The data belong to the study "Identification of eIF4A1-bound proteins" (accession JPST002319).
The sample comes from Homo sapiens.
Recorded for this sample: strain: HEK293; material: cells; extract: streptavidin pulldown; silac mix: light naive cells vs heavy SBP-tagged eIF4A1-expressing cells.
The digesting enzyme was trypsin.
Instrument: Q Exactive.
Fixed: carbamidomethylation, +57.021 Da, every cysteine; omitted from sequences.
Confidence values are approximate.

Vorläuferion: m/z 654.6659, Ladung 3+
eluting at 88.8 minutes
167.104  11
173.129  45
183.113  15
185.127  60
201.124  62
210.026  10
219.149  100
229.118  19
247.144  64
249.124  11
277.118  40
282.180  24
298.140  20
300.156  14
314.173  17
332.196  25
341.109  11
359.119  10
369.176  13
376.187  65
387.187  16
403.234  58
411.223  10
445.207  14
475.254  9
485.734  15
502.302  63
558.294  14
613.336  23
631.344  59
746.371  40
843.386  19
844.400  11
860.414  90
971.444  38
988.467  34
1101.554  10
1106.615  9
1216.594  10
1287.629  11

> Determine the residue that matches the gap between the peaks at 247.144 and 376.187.
The gap amounts to 129.043; the matching residue is glutamate (E) at residue mass 129.043.

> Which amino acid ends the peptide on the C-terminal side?
Arginine [R].

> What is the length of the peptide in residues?
Length: 17 residues.

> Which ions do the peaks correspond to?
185.13 is y1, 332.20 is y2, 403.23 is y3, 502.30 is y4, 631.34 is y5, 746.37 is y6, 860.41 is y7, 988.47 is y8, 1101.55 is y9, 1216.59 is y10, 1287.63 is y11, 247.14 is b2, 376.19 is b3, 475.25 is b4, 613.34 is y5-H2O, 843.39 is y7-NH3, 971.44 is y8-NH3, 485.73 is y8-H2O 2+, 219.15 is a2, 173.13 is internal-SL-CO, 183.11 is internal-SL-H2O, 201.12 is internal-SL, 229.12 is internal-EV, 249.12 is internal-FE-CO, 277.12 is internal-FE, 300.16 is internal-LAD, 341.11 is internal-NDE-H2O, 359.12 is internal-NDE, 387.19 is internal-SLAD

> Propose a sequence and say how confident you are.
VFEVSLADLQNDEVAFR[Label:13C(6)15N(4)] (very strong)

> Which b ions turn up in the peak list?
b2, b3 and b4.